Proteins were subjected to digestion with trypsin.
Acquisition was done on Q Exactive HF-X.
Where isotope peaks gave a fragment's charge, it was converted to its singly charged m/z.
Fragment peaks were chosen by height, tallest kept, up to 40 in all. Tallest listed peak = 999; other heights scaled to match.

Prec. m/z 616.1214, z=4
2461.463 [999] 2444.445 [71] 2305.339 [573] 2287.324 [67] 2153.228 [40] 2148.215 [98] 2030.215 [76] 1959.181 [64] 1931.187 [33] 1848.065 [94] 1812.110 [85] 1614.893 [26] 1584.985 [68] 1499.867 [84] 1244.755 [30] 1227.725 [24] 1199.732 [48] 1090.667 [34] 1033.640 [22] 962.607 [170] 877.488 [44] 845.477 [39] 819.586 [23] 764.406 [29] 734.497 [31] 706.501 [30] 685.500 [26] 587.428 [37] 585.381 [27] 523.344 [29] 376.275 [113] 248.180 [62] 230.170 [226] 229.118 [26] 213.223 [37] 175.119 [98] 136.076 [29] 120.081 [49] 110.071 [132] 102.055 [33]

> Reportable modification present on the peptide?
Yes. Mods: a TMT 6/10/11-plex tag on the N-terminus, a TMT 6/10/11-plex tag on K1 and a TMT 6/10/11-plex tag on K8.

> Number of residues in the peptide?
Residues: 16.

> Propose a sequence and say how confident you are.
(tmt)-K(tmt)FLDAGHK(tmt)LNFAVASR [0.99]

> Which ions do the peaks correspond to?
immonium H at 110.071; immonium F at 120.081; y(1) at 175.119; whole tag at 230.170; b(1) at 587.428; a(2) at 706.501; b(2) at 734.497; y(7) at 764.406; a(3) at 819.586; y(8) at 877.488; b(4) at 962.607; b(5) at 1033.640; b(6) at 1090.667; a(7) at 1199.732; b(7) at 1227.725; y(12) at 1499.867; b(8) at 1584.985; y(13) at 1614.893; b(10) at 1812.110; a(11) at 1931.187; b(11) at 1959.181; b(12) at 2030.215; parent at 2461.463

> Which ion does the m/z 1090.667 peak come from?
m/z 1090.667 is identified as b(6), representing the first 6 residues (KFLDAG), charge 1+.

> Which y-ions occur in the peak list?
y1, y7, y8, y12 and y13.

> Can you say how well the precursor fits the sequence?
Theory gives m/z 616.1216; the error is then -0.4 ppm.

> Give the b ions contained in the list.
b1, b2, b4, b5, b6, b7, b8, b10, b11 and b12.